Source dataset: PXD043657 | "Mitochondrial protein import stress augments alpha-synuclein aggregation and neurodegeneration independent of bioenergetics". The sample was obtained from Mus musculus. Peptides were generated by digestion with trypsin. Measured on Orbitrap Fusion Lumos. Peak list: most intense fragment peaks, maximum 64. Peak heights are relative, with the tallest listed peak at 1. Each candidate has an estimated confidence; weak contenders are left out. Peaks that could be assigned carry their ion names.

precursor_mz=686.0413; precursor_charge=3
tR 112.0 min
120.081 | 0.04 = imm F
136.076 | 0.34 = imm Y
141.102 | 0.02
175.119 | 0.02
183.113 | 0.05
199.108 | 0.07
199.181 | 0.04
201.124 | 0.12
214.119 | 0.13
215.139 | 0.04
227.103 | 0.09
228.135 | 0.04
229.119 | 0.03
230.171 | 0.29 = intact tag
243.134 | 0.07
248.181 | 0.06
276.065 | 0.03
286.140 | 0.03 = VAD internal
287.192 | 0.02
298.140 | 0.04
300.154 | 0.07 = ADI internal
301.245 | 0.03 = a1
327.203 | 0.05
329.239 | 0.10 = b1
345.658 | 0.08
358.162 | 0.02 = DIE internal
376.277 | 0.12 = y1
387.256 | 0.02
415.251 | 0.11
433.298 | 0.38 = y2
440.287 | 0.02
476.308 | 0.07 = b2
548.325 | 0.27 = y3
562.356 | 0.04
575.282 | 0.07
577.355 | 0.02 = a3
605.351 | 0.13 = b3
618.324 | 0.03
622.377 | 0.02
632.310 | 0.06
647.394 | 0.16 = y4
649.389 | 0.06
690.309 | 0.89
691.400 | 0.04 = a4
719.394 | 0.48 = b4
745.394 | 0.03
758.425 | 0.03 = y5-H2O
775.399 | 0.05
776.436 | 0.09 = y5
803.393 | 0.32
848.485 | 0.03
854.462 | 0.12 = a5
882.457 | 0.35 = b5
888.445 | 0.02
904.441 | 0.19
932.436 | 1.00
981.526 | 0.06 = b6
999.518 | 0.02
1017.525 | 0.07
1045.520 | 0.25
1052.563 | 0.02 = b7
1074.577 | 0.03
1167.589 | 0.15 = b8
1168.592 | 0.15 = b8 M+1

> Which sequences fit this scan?
[+229.1629]-VFENYVADIEVDGK[+229.1629]
Confidence: 99%
Not ruled out: none